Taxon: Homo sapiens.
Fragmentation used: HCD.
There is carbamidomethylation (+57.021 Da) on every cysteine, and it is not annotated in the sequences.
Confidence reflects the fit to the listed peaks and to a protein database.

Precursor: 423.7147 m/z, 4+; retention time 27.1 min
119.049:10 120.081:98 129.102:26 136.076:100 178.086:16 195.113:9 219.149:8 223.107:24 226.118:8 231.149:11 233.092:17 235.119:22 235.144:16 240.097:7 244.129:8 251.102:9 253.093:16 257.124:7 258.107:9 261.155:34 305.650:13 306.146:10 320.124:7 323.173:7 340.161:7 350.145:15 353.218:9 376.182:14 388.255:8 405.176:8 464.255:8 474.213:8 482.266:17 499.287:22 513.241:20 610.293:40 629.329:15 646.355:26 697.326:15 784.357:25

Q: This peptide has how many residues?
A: The peptide is 14 residues long.

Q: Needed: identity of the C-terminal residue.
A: K = lysine.

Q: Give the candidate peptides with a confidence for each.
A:
  KIEQFVYSSPHDNK 0.99

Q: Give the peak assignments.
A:
y2+: 261.155
y3+: 376.182
y4+: 513.241
y4++: 257.124
y5+: 610.293
y5++: 305.650
y6+: 697.326
y7+: 784.357
y8++: 474.213
b4+: 499.287
b5+: 646.355
y1-H2O+: 129.102
y2-NH3+: 244.129
y6-H2O++: 340.161
b3-H2O+: 353.218
b5-NH3+: 629.329
YS-CO internal: 223.107
YS-H2O internal: 233.092
PH internal: 235.119
EQ-H2O internal: 240.097
YS internal: 251.102
HD internal: 253.093
EQ internal: 258.107
PHD internal: 350.145
EQF internal: 405.176
immonium F: 120.081
immonium Y: 136.076